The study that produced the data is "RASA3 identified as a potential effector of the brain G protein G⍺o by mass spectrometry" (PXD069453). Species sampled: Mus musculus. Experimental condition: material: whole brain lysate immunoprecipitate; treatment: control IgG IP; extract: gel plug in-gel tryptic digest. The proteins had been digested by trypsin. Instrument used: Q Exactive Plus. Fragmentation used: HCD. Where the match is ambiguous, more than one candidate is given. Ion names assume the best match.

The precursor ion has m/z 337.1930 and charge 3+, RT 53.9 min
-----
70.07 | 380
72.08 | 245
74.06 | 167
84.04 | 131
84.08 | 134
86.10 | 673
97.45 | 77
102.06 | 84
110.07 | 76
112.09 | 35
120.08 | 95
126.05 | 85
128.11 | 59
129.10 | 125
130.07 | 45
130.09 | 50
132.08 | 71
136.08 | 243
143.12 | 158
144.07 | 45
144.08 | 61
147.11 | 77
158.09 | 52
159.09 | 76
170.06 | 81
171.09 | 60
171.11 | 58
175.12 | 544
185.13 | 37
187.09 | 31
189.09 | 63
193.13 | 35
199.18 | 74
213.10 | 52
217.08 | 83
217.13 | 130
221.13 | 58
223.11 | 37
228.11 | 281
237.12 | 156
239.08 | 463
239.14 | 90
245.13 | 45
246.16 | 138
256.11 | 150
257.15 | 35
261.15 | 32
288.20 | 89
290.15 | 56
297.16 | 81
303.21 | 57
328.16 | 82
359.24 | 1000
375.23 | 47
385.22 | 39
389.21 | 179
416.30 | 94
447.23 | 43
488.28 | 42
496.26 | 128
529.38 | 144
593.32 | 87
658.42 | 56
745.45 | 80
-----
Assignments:
y1 +R	175.12
y2 +K	303.21
y3 +L	416.30
y4 +L	529.38
y5 +E	658.42
y6 +S	745.45
y1-NH3	158.09
a1	74.06
a2	237.12
E-H2O immonium	84.04
K-NH3 immonium	84.08
L/I immonium	86.10
E immonium	102.06
R-NH3 immonium	112.09
Y immonium	136.08
Call: TYSELLKR
Chance of being right: 99%
Alternative assignments: none found
Modified residues: none
Elemental formula: C45H76N12O14
Cleavages seen: 6 of 7
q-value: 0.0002
Source protein: Tubulin polyglutamylase complex subunit 1 (Tpgs1, Q99MS8)
Position in protein: 154-161
Observed mass: 1008.557 Da
Stretches of unproven order: T1-Y2